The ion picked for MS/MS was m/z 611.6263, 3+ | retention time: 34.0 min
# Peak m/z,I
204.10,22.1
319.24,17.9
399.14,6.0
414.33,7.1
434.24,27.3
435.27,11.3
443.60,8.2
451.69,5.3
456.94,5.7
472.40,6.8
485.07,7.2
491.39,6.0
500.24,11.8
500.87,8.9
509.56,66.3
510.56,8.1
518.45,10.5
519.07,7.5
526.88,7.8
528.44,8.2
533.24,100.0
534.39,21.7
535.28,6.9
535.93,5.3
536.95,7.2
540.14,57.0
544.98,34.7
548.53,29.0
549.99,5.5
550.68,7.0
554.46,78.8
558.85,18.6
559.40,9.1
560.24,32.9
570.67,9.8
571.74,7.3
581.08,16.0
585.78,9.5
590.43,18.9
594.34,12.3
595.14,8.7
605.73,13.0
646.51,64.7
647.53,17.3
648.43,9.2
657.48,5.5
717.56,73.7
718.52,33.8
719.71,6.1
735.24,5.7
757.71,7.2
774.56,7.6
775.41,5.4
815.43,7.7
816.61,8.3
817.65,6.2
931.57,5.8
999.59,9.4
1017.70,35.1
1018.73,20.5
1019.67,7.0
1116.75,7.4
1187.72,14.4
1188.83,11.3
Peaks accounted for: 204.10: y2 +GK, 319.24: y3 +D, 434.24: y4 +D, 533.24: y5 +V, 646.51: y6 +I, 717.56: y7 +A, 816.61: y8 +V, 931.57: y9 +D, 560.24: y11++ +TS, 528.44: b4, 657.48: b5 +E, 1017.70: b9, 509.56: b9++, 1116.75: b10 +V, 558.85: b10++, 1187.72: b11 +A, 594.34: b11++, 999.59: b9-H2O, 549.99: b10-H2O++, 534.39: y5 isotope, 647.53: y6 isotope, 718.52: y7 isotope, 1188.83: b11 isotope
Peptide call: DKFHEGTSDVAIVDDGK
P(correct): 0.99
Alternative assignments: none found
PTMs: none; Elemental formula: C78H121N21O30; Precursor mass error: -1.0 ppm; Intensity explained: 54%; Bonds covered: 11 of 16; Neutral mass: 1831.857 Da

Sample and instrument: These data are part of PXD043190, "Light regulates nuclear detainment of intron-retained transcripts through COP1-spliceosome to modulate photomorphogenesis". The sample is from Arabidopsis thaliana. Experimental condition: genotype: DCS4 overexpression (Flag tag); treatment: immunoprecipitation bait DCS4 (Flag tag). Digestion protease: trypsin. Data were collected with HCD fragmentation on Orbitrap Fusion. Low-resolution MS/MS; allow 0.5 m/z on fragment masses.